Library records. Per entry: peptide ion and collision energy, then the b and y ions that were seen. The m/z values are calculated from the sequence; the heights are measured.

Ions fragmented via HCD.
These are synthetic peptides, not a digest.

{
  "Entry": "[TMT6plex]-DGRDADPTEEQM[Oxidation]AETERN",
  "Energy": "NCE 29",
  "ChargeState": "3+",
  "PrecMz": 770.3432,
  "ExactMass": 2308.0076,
  "Mz": [289.162,337.177,345.197,430.209,519.252,593.781,658.302,719.332,722.331,795.849,859.411,895.889,1450.611],
  "y": [20,40,20,999,20,30,30,20,30,10,20,20,70],
  "ion": ["y2","b4^2","b1","b6^2","y4","b9^2","b10^2","y6","b11^2","b12^2","b6","b14^2","y12"]
}

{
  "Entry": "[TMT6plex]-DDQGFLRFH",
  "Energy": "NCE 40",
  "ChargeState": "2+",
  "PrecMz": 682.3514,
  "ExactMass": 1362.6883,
  "Mz": [156.077,303.145,345.197,459.246,460.224,531.282,588.283,645.304,776.420,792.373,904.479,905.457,1019.506],
  "y": [999,100,290,40,280,140,60,170,20,190,80,80,30],
  "ion": ["y1","y2","b1","y3","b2","b7^2","b3","b4","y6","b5","y7","b6","y8"]
}

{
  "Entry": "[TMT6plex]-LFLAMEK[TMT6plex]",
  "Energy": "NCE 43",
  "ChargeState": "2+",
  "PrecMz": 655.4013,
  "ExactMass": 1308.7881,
  "Mz": [343.254,376.276,490.323,505.318,603.407,636.359,674.444,707.396,805.484,820.480,934.527,967.548],
  "y": [999,539,819,260,490,310,480,410,140,160,90,240],
  "ion": ["b1","y1","b2","y2","b3","y3","b4","y4","b5","y5","b6","y6"]
}

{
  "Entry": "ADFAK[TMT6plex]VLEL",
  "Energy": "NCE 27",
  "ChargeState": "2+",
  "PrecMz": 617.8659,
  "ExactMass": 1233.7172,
  "Mz": [132.102,187.071,261.145,334.140,374.229,381.721,405.177,431.255,473.297,487.797,524.834,552.319,762.435,830.555,861.503,901.592,974.587,1048.660,1103.630],
  "y": [51,89,215,215,202,696,63,999,63,354,76,443,557,190,670,126,443,25,38],
  "ion": ["y1","b2","y2","b3","y3","b5^2","b4","b6^2","y4","b7^2","y7^2","b8^2","b5","y5","b6","y6","b7","y7","b8"]
}

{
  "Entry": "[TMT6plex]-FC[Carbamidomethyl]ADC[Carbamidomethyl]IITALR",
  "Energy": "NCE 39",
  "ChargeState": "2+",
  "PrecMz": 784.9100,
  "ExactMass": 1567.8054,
  "Mz": [175.119,288.203,359.240,377.239,460.288,537.269,573.372,596.794,608.306,686.456,723.333,846.487,883.364,961.514,996.448,1032.551,1109.532,1192.581,1210.580,1281.617],
  "y": [999,100,130,370,190,350,120,50,160,100,819,859,799,130,599,170,180,430,120,50],
  "ion": ["y1","y2","y3","b1","y4","b2","y5","y10^2","b3","y6","b4","y7","b5","y8","b6","y9","b7","y10","b8","b9"]
}

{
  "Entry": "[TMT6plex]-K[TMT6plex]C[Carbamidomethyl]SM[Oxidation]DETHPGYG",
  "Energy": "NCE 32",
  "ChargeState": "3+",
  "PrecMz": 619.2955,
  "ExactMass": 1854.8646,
  "Mz": [239.103,296.124,393.177,417.749,491.267,530.236,548.780,587.428,631.283,663.825,732.355,760.326,1326.643],
  "y": [180,80,999,10,20,10,140,10,30,320,460,10,30],
  "ion": ["y2","y3","y4","b3^2","b4^2","y5","b5^2","b1","y6","b7^2","b8^2","y7","b7"]
}

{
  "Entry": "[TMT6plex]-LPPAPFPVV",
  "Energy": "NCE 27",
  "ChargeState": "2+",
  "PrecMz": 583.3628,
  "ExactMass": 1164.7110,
  "Mz": [217.155,314.207,343.254,440.307,461.276,558.329,608.397,705.450,823.471,852.518],
  "y": [20,729,80,10,20,100,450,10,10,999],
  "ion": ["y2","y3","b1","b2","y4","y5","b4","b5","y8","b6"]
}